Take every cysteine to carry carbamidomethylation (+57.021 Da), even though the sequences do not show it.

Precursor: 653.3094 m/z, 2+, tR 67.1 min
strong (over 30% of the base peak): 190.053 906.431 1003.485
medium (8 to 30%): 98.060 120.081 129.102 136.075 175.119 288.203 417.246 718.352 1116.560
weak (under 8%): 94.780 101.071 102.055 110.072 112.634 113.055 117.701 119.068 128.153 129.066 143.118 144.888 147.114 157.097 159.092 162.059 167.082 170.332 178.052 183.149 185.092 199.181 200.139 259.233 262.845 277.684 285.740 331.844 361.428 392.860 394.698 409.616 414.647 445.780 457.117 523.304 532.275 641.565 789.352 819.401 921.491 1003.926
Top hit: (ac)-M(ox)IPSTWDELR, 99%
Mods: acetylation on the N-terminus and oxidation on M1
Calculated monoisotopic mass: 1304.6071 Da
Error: -2.2 ppm
Intensity explained: 67%
Cleavages seen: 9 of 9
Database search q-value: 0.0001
Protein: Golgi SNAP receptor complex member 1 (G4VTW5)
Assignments:
ion	m/z
immonium E	102.055
int PS-CO	157.097
immonium W	159.092
a1+	162.059
int PS-H2O	167.082
y1+	175.119
int PS	185.092
b1+	190.053
y2+	288.203
y3+	417.246
y4+	532.275
y5+	718.352
y6+	819.401
y7+	906.431
y8+	1003.485
y9+	1116.560

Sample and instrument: Source organism: Schistosoma mansoni. Conditions of this sample: material: esophageal fragment; time: adult, 45 days after mouse infection. For digestion, trypsin was used.